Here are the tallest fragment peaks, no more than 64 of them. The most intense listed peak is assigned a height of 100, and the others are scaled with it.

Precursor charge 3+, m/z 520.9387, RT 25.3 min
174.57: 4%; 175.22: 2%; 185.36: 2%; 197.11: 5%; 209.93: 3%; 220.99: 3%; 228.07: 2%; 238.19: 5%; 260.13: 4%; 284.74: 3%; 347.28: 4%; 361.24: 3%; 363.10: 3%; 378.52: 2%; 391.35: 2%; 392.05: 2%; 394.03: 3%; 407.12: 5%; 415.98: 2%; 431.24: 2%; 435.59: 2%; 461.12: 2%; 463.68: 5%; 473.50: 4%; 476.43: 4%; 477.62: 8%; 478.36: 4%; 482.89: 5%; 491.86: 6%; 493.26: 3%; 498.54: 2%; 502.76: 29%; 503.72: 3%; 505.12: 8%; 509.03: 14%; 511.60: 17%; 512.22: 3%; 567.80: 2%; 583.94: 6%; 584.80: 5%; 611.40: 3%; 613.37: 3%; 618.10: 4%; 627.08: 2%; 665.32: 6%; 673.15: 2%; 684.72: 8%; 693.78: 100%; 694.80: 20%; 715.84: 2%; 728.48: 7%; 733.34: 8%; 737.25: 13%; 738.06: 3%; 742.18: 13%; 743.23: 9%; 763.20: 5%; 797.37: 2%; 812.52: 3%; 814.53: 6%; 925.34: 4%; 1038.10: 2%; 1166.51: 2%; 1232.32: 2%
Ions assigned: 693.78 -> y12++; 511.60 -> y9-NH3++; 737.25 -> y13++; 505.12 -> b5-H2O; 583.94 -> y10++; 665.32 -> y11++; 812.52 -> y7; 175.22 -> b2; 1166.51 -> y10
Proposed peptides:
1. SSGYQILTYESGKK (confidence 99%)
Modified residues: none; Molecular formula: C69H109N17O24; Theoretical neutral mass: 1559.7831 Da; Mass error: +7.1 ppm; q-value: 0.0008; Observed mass: 1559.794 Da; Order not shown by the fragments: Q5-L7, T8-K14

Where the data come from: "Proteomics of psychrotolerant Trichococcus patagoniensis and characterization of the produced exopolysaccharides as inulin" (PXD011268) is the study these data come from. The sample was taken from Trichococcus patagoniensis. Sample details: strain: DSM 18806T; material: cells; treatment: growth at 30 °C; extract: French press lysate, in-gel tryptic digest; fraction: gel slice b. Digestion protease: trypsin. MS2 spectra: CID, acquired on LTQ Orbitrap. Fragment tolerance: 0.5 m/z.